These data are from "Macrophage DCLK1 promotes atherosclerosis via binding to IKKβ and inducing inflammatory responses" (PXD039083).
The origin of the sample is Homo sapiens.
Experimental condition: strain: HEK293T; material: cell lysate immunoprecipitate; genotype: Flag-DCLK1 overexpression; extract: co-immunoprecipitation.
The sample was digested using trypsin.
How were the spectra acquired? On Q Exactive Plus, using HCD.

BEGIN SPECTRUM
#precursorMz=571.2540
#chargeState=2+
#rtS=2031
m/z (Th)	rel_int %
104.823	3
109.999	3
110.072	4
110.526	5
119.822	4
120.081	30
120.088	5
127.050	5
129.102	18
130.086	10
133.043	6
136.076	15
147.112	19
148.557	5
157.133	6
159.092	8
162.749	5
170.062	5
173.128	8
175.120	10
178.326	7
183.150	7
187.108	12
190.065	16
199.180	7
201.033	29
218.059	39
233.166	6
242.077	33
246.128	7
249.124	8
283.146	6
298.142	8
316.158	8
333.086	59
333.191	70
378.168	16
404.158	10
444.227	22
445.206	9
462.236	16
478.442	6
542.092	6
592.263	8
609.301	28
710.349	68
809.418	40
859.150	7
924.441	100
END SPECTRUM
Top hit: GC[Carbamidomethyl]DVTFEWK
Match confidence: 0.99
Theoretical neutral mass: 1140.4910 Da | Explained intensity: 68% | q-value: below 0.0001 | Organism: Homo sapiens | Measured neutral mass: 1140.493 Da | Residues whose order the peaks leave open: G1-C2
Labelled peaks: [(924.441, "y(7)"), (333.191, "y(2)"), (710.349, "y(5)"), (333.086, "b(3)"), (809.418, "y(6)"), (218.059, "b(2)"), (120.081, "imm. F"), (609.301, "y(4)"), (444.227, "y(3)-H2O"), (147.112, "y(1)"), (129.102, "y(1)-H2O"), (462.236, "y(3)"), (190.065, "a(2)"), (130.086, "y(1)-NH3"), (445.206, "y(3)-NH3"), (249.124, "int(TF)"), (159.092, "imm. W"), (133.043, "imm. C(cam)")]